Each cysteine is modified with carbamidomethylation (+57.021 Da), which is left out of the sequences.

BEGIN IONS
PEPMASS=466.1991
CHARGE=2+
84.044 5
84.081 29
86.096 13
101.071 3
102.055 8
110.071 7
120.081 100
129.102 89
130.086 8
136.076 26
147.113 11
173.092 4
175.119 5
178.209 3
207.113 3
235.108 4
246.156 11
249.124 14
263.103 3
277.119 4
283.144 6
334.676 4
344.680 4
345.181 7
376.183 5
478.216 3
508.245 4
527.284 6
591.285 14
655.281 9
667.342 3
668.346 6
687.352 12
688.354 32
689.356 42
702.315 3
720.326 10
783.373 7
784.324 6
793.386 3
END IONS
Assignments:
y1: 147.11
y4: 508.25
y5: 655.28
y6: 784.32
b2: 277.12
y1-H2O: 129.10
y1-NH3: 130.09
y5-CH4SO: 591.29
y6-CH4SO: 720.33
a2: 249.12
Imm-E-H2O: 84.04
Imm-K-NH3: 84.08
Imm-E: 102.06
Imm-F: 120.08
Peptide call: FEM[Oxidation]DM[Oxidation]VK
Certainty: 99%
Other contenders: none in contention
Elemental formula: C39H62N8O14S2
Monoisotopic mass: 930.3827 Da
Mass error: +1.0 ppm
Intensity explained: 58%
Cleavages seen: 4 of 6
Measured neutral mass: 930.384 Da
Order not fixed by the main ion series: D4-V6

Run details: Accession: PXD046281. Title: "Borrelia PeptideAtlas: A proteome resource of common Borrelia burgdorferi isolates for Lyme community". Material from Borreliella burgdorferi was analysed. Conditions of this sample: run type: fraction series; strain: B31-5A4; extract: total proteome, high pH reversed-phase fractionation; fraction: fraction 10.